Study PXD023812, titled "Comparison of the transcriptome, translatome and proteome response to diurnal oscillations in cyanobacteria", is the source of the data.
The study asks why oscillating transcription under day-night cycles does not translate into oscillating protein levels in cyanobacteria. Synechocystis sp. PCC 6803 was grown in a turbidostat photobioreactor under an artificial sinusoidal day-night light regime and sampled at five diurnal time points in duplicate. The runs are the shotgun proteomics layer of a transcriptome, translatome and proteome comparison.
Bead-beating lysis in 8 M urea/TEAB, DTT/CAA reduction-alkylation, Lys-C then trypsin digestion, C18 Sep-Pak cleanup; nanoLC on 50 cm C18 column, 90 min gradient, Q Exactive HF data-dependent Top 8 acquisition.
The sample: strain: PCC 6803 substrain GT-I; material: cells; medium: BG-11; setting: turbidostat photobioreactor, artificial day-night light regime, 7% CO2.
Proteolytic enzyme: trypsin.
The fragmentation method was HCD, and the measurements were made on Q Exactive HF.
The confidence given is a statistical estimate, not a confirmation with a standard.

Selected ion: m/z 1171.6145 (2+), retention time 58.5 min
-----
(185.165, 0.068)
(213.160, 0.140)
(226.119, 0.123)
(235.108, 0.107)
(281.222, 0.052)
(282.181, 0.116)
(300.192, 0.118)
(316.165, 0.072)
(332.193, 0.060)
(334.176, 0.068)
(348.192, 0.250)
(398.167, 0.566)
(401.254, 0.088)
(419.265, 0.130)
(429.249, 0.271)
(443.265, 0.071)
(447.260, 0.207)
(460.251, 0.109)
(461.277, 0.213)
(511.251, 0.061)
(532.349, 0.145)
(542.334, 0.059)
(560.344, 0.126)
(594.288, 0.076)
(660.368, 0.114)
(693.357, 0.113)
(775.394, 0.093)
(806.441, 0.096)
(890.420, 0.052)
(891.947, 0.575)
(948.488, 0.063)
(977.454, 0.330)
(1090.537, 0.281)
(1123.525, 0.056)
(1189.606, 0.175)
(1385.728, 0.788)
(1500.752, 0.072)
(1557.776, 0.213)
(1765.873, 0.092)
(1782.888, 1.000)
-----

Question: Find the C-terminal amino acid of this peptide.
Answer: Lysine (K).

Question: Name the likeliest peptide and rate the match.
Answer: LVSFLPQGDPVVISDDSLGANAK
Posterior probability: 99%

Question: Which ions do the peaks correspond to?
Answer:
* 185.165 = a2
* 213.160 = b2
* 226.119 = int PQ
* 235.108 = int SF
* 282.181 = b3-H2O
* 300.192 = b3
* 316.165 = int VSF-H2O
* 332.193 = y3
* 334.176 = int VSF
* 348.192 = int SFL
* 398.167 = int PQGD
* 419.265 = a4
* 429.249 = b4-H2O
* 447.260 = b4
* 460.251 = y5
* 532.349 = a5
* 542.334 = b5-H2O
* 560.344 = b5
* 594.288 = int PQGDPV
* 660.368 = y7
* 775.394 = y8
* 890.420 = y9
* 891.947 = y18^2+
* 948.488 = y19^2+
* 977.454 = y10
* 1090.537 = y11
* 1189.606 = y12
* 1385.728 = y14
* 1500.752 = y15
* 1557.776 = y16
* 1765.873 = y18-NH3
* 1782.888 = y18